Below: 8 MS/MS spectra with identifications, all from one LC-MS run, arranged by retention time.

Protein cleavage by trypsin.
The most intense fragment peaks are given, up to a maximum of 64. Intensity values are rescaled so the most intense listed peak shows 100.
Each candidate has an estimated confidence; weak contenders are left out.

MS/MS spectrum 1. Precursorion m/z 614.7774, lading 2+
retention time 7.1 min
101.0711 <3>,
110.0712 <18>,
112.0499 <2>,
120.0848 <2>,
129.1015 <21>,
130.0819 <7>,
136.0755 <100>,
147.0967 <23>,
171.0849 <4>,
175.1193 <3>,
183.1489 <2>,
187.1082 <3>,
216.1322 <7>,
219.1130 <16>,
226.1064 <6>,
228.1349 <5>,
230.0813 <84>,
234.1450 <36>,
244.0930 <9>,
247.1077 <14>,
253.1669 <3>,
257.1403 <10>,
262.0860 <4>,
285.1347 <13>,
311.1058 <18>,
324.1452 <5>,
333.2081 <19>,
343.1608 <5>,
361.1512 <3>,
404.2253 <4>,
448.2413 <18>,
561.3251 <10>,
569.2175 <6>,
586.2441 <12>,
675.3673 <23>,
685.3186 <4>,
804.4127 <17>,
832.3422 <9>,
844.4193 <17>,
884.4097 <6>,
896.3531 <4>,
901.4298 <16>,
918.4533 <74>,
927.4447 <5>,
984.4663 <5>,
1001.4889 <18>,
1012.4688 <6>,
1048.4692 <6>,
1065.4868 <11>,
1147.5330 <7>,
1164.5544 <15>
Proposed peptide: YM(ox)NENLDVSK
Match confidence: near certain
Lower-ranked matches: none
Monoisotopic mass: 1227.5442 Da | Order taken from the database: S9-K10
Peak annotations:
136.0755  Y immonium
918.4533  y8+
234.1450  y2+
675.3673  y6+
129.1015  y1-H2O+
311.1058  b2+
1001.4889  y9-CH4SO+
448.2413  y4+
804.4127  y7+
901.4298  y8-NH3+
247.1077  b2-CH4SO+
1065.4868  y9+
561.3251  y5+
832.3422  b7-CH4SO+
244.0930  int NE
216.1322  y2-H2O+
1048.4692  y9-NH3+
343.1608  int NLD
228.1349  int NL
896.3531  b7+
262.0860  int M(ox)N
361.1512  b3-CH4SO+
187.1082  int VS

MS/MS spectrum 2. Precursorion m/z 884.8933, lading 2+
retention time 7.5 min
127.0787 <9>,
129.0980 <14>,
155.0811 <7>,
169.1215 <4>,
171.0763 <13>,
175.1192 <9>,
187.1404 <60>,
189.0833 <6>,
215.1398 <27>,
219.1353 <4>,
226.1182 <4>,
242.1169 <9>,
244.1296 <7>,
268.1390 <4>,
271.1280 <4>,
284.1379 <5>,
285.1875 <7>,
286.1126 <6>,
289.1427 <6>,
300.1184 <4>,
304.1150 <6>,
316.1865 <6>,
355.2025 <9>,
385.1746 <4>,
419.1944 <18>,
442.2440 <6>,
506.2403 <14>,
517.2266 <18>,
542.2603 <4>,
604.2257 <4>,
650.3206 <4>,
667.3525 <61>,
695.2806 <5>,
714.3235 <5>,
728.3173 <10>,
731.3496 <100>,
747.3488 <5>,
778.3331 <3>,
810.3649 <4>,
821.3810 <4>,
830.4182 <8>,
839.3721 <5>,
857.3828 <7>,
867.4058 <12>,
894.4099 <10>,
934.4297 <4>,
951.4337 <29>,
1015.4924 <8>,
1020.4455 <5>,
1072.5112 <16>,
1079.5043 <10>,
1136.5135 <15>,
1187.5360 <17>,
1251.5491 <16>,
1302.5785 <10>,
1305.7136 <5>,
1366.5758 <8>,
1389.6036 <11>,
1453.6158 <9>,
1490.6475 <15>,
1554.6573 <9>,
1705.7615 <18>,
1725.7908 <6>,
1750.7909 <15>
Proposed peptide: TITSDNGQGYPESPM(ox)R
Match confidence: very likely
Lower-ranked matches: none
Monoisotopic mass: 1767.7734 Da | Order taken from the database: T1-I2, N6-E12, S13-M15
Peak annotations:
215.1398  b2+
1251.5491  y11+
1490.6475  y14-CH4SO+
506.2403  y4+
1389.6036  y13-CH4SO+
1302.5785  y12-CH4SO+
175.1192  y1+
1453.6158  y13+
1554.6573  y14+
1366.5758  y12+
316.1865  b3+
442.2440  y4-CH4SO+
304.1150  int TSD
714.3235  y6-H2O+

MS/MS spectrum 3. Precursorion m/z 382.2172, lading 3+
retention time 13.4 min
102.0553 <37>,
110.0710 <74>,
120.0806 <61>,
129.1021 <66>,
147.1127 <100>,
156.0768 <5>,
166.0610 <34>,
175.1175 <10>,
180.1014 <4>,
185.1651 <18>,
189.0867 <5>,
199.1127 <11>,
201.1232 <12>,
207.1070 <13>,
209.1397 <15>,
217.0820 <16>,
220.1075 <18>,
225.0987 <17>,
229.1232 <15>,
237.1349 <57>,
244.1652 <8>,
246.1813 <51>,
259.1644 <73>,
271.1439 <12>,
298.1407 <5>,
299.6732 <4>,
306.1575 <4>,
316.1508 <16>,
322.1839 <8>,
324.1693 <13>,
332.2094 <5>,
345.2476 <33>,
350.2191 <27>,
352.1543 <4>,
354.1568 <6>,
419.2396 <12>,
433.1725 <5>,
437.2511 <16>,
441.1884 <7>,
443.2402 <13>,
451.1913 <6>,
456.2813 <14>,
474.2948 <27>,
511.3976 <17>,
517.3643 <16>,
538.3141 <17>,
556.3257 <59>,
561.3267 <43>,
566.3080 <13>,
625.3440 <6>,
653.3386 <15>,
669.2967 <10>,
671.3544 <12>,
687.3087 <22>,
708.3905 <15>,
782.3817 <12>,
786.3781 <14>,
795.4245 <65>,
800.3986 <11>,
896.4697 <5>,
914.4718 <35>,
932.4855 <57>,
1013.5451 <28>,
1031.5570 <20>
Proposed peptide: LVHSFSEVVK
Match confidence: near certain
Lower-ranked matches: none
Monoisotopic mass: 1143.6288 Da | Order taken from the database: none
Peak annotations:
147.1127  y1+
110.0710  H immonium
129.1021  y1-H2O+
795.4245  y7+
120.0806  F immonium
237.1349  int VH
932.4855  y8+
246.1813  y2+
561.3267  y5+
102.0553  E immonium
914.4718  y8-H2O+
345.2476  y3+
1013.5451  y9-H2O+
350.2191  b3+
474.2948  y4+
1031.5570  y9+
185.1651  a2+
225.0987  int HS
316.1508  int SEV
217.0820  int SE
437.2511  b4+
209.1397  int VH-CO
653.3386  b6-H2O+
708.3905  y6+
456.2813  y4-H2O+
566.3080  b5-H2O+
324.1693  int VHS
782.3817  b7-H2O+
419.2396  b4-H2O+
671.3544  b6+
800.3986  b7+
189.0867  int SE-CO
332.2094  b3-H2O+
298.1407  int SEV-H2O
306.1575  int VHS-H2O

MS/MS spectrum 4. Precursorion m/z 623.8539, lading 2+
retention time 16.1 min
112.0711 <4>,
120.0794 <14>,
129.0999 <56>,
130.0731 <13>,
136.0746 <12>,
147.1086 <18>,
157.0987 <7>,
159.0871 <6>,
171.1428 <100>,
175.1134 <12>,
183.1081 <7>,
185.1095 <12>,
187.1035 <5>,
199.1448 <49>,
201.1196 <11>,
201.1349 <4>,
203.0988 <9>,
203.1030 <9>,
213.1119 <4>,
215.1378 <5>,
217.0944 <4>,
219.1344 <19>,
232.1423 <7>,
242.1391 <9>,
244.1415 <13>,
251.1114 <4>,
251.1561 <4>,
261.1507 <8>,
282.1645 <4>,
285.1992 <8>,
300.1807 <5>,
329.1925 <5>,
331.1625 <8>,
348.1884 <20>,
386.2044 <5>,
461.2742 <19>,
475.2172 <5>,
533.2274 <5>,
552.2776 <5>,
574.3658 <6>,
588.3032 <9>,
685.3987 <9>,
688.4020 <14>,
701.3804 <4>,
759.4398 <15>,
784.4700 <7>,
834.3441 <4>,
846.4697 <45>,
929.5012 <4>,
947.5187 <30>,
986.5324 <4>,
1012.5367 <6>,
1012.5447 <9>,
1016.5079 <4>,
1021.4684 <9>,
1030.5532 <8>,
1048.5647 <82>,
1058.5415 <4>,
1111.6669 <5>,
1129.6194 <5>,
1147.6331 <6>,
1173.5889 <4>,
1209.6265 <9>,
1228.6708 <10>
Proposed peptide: VVTTSANILSNK
Match confidence: near certain
Lower-ranked matches: none
Monoisotopic mass: 1245.6929 Da | Order taken from the database: N7-I8, S10-K12
Peak annotations:
1048.5647  y10+
199.1448  b2+
846.4697  y8+
947.5187  y9+
348.1884  y3+
461.2742  y4+
759.4398  y7+
688.4020  y6+
331.1625  y3-NH3+
1030.5532  y10-H2O+
1147.6331  y11+
1129.6194  y11-H2O+
386.2044  int SANI
929.5012  y9-H2O+

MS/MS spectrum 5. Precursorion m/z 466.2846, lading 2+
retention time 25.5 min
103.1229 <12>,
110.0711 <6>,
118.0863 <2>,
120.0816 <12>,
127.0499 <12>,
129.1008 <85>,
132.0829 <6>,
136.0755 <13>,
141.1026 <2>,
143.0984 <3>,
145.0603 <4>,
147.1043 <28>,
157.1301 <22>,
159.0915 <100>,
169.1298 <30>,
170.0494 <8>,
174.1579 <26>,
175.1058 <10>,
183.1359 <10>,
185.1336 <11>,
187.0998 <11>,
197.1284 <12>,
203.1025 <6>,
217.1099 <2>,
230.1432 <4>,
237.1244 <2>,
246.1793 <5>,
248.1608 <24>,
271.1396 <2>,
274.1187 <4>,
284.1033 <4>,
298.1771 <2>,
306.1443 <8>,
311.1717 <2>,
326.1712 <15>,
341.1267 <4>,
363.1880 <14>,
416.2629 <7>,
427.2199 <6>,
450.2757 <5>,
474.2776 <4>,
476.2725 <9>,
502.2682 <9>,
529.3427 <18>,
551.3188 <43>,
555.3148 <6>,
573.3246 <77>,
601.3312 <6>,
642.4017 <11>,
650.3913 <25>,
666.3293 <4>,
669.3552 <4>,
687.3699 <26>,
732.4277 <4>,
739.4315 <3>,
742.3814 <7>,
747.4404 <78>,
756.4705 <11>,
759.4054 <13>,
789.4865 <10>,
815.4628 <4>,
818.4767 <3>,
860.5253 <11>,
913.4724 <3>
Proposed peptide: LAPVTGFVK
Match confidence: near certain
Lower-ranked matches: none
Monoisotopic mass: 930.5539 Da | Order taken from the database: G6-F7, V8-K9
Peak annotations:
129.1008  y1-H2O+
747.4404  y7+
551.3188  y5+
650.3913  y6+
120.0816  F immonium
450.2757  y4+
246.1793  y2+
818.4767  y8+

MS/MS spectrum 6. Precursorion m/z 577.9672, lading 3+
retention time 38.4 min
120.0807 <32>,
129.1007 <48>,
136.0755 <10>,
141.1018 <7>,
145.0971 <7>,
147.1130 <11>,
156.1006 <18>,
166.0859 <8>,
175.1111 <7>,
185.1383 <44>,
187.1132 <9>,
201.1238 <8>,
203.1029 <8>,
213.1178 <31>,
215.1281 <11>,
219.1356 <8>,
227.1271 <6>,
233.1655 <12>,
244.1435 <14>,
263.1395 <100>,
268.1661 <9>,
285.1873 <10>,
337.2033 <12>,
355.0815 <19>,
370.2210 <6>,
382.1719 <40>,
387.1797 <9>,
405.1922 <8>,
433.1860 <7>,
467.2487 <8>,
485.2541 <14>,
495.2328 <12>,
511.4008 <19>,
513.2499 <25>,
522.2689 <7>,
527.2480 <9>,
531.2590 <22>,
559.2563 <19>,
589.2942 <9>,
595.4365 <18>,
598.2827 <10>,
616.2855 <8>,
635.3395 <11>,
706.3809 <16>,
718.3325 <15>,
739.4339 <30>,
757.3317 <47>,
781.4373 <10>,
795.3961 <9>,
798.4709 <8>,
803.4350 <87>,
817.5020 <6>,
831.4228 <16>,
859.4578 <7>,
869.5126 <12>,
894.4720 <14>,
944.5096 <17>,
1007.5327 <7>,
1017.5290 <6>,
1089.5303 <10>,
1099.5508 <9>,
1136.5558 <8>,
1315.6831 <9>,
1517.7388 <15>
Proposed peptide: ATETAAAVDVPALEM(ox)VK
Match confidence: very likely
Lower-ranked matches: none
Monoisotopic mass: 1730.8761 Da | Order taken from the database: A1-V8, D9-V10, L13-V16
Peak annotations:
803.4350  y7+
129.1007  y1-H2O+
739.4339  y7-CH4SO+
706.3809  y6+
635.3395  y5+
147.1130  y1+
598.2827  b7-H2O+
527.2480  b6-H2O+
145.0971  a2+
1017.5290  y9+

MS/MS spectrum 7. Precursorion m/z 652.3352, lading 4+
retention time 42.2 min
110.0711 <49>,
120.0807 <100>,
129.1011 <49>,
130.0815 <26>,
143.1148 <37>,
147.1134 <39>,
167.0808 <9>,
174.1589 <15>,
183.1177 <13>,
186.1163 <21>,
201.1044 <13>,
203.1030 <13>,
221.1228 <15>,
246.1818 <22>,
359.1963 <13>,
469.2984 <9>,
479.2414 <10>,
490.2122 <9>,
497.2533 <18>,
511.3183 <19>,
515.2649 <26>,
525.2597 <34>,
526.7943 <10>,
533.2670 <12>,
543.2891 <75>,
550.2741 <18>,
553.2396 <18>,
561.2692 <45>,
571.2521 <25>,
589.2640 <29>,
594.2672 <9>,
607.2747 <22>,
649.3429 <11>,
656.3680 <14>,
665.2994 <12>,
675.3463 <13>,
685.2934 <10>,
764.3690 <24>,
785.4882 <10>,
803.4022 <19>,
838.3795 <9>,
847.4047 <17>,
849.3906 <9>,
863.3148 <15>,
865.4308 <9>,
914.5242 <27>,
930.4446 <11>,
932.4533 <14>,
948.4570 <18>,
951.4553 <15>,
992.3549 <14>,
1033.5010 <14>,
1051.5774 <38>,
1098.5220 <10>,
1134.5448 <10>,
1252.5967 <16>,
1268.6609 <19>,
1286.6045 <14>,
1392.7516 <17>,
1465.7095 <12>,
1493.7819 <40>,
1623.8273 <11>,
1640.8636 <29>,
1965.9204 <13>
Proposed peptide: VANAHGVDTTFTNNLHEELPSLVK
Match confidence: near certain
Lower-ranked matches: none
Monoisotopic mass: 2605.3136 Da | Order taken from the database: V1-G6, N13-L15, E18-L22
Peak annotations:
120.0807  F immonium
129.1011  y1-H2O+
110.0711  H immonium
1493.7819  y13+
147.1134  y1+
1051.5774  y9+
1640.8636  y14+
914.5242  y8+
764.3690  b8+
246.1818  y2+
550.2741  b6+
948.4570  b10-H2O+
847.4047  b9-H2O+
1392.7516  y12+
1623.8273  y14-NH3+
649.3429  b7+
785.4882  y7+
865.4308  b9+
Likely also present: MPFNPSFTTEADFHVSK, charge 3, m/z 652.30; its peaks: b4+ 490.2122, y7+ 803.4022, y8+ 932.4533, y9+ 1033.5010, y10+ 1134.5448

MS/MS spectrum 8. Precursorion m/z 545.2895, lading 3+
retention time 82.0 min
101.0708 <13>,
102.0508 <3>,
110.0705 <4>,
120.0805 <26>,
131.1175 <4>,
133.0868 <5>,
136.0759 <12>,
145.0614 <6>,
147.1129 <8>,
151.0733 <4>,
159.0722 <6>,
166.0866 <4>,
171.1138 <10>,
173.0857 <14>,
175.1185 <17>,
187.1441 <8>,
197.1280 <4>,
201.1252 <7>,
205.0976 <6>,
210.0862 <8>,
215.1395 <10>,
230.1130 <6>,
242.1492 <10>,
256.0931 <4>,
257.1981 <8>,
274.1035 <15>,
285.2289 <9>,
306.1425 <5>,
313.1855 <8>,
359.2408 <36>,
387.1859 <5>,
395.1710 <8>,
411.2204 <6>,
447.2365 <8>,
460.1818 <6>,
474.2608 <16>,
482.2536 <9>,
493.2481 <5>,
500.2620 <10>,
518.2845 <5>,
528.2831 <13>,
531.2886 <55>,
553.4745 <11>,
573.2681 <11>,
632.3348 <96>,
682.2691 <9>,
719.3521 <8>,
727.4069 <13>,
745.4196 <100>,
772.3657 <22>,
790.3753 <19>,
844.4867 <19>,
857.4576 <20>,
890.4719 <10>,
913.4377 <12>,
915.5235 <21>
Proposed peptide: DGTGFLQAVLTGDLAR
Match confidence: near certain
Lower-ranked matches: none
Monoisotopic mass: 1632.8471 Da | Order taken from the database: D1-T3, G4-Q7, L14-A15
Peak annotations:
745.4196  y7+
632.3348  y6+
531.2886  y5+
359.2408  y3+
120.0805  F immonium
772.3657  b8-H2O+
915.5235  y9+
790.3753  b8+
844.4867  y8+
175.1185  y1+
474.2608  y4+
274.1035  b3+
101.0708  Q immonium
727.4069  y7-H2O+
573.2681  b6-H2O+
242.1492  int LQ
215.1395  int LT
171.1138  int AV
313.1855  int LQA
187.1441  int LT-CO
145.0614  a2+
460.1818  b5-H2O+
205.0976  int GF
306.1425  int TGF
387.1859  int LTGD
256.0931  b3-H2O+
197.1280  int LT-H2O